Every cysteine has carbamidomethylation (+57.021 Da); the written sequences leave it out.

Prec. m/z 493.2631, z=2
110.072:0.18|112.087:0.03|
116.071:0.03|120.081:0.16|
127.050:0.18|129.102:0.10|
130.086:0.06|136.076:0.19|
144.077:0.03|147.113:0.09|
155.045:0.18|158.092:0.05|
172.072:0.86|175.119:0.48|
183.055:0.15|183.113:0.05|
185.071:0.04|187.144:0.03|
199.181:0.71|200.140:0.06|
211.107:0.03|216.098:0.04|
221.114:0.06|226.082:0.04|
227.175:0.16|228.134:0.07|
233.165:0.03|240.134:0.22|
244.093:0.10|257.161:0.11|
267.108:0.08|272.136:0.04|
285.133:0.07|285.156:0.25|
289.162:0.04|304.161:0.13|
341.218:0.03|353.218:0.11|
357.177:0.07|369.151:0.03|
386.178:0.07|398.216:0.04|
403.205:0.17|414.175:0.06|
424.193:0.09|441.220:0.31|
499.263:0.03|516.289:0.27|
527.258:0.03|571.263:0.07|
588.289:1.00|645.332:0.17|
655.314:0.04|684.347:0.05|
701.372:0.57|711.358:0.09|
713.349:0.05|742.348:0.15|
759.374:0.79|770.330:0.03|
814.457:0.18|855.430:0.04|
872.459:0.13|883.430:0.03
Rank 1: GNLLFHER (0.99)
Modified residues: none; Chemical formula: C44H68N14O12; Calculated monoisotopic mass: 984.5141 Da; Mass error: -2.5 ppm; Backbone bonds with an ion: 6 of 7; Neutral mass: 984.512 Da
Labelled peaks: 110.072 is immonium H | 112.087 is immonium R-17 | 120.081 is immonium F | 144.077 is a2 | 155.045 is b2-17 | 158.092 is y1-17 | 172.072 is b2 | 175.119 is y1 | 199.181 is internal-LL-28 | 200.140 is internal-NL-28 | 227.175 is internal-LL | 228.134 is internal-NL | 257.161 is a3 | 267.108 is internal-HE | 285.133 is internal-FH | 285.156 is b3 | 304.161 is y2 | 341.218 is internal-NLL | 398.216 is internal-LFH | 414.175 is internal-FHE | 424.193 is y3-17 | 441.220 is y3 | 527.258 is internal-LFHE | 571.263 is y4-17 | 588.289 is y4 | 684.347 is y5-17 | 701.372 is y5 | 814.457 is y6

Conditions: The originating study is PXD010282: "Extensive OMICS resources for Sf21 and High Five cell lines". The study covers Spodoptera frugiperda and Trichoplusia ni. The sample: strain: Sf21; material: cells; extract: tryptic peptides, high pH reversed-phase prefractionated; method: MaxQuant Andromeda peak list, HCD FTMS. The digestion used trypsin. Note that fragments of known charge are reported as if singly charged.